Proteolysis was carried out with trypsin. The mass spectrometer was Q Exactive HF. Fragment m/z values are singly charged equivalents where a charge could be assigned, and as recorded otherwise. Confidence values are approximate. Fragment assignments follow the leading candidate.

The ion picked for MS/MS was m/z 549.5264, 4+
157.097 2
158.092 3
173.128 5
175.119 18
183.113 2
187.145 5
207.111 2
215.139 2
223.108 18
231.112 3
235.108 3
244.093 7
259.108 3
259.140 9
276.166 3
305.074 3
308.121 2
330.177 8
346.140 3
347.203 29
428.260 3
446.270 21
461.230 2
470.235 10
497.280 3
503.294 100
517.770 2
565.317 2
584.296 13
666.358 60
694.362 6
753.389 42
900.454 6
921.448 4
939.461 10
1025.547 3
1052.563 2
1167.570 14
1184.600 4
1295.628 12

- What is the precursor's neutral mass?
  That works out to 2194.076 Da: (m/z − 1.00728) × 4.

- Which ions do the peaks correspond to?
  175.119  y1
276.166  y2
347.203  y3
446.270  y4
503.294  y5
666.358  y6
753.389  y7
900.454  y8
215.139  b2
428.260  b4
565.317  b5
694.362  b6
939.461  b9
470.235  b9++
1052.563  b10
1167.570  b11
584.296  b11++
1295.628  b12
158.092  y1-NH3
259.140  y2-NH3
330.177  y3-NH3
921.448  b9-H2O
461.230  b9-H2O++
517.770  b10-H2O++
187.145  a2
157.097  GV internal
207.111  FS-CO internal
235.108  FS internal
244.093  DQ internal
308.121  SYG internal

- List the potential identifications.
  {"LTGRHETGSIDQFSYGVATR": 0.99}